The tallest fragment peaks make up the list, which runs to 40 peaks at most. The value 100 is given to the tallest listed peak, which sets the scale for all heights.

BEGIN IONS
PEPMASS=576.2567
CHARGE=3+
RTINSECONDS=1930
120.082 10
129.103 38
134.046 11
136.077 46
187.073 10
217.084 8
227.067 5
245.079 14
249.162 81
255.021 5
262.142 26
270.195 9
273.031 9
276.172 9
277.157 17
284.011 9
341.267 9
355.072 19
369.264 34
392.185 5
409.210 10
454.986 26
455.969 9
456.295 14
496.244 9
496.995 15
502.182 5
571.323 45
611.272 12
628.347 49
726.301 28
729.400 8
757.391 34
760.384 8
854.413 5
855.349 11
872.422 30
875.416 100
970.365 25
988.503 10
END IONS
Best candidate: RIVSDGEDEDDSFKD - 0.99
Modifications: none; Share of listed intensity explained: 54%; Bond coverage: 13 of 14; Organism: Homo sapiens; Residues whose order the peaks leave open: R1-I2
Annotation: imm. F 120.082, y1 134.046, int GE 187.073, int ED-CO 217.084, int ED-H2O 227.067, int ED 245.079, y2 262.142, b2 270.195, int FK 276.172, b5-H2O^2 277.157, a3 341.267, b3 369.264, y3-NH3 392.185, y3 409.210, b4 456.295, y4 496.244, b5 571.323, y5 611.272, b6 628.347, y6 726.301, a7 729.400, b7 757.391, b8-H2O 854.413, y7 855.349, b8 872.422, y8 970.365

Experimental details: The sample under study is from Homo sapiens. Fragmented by HCD.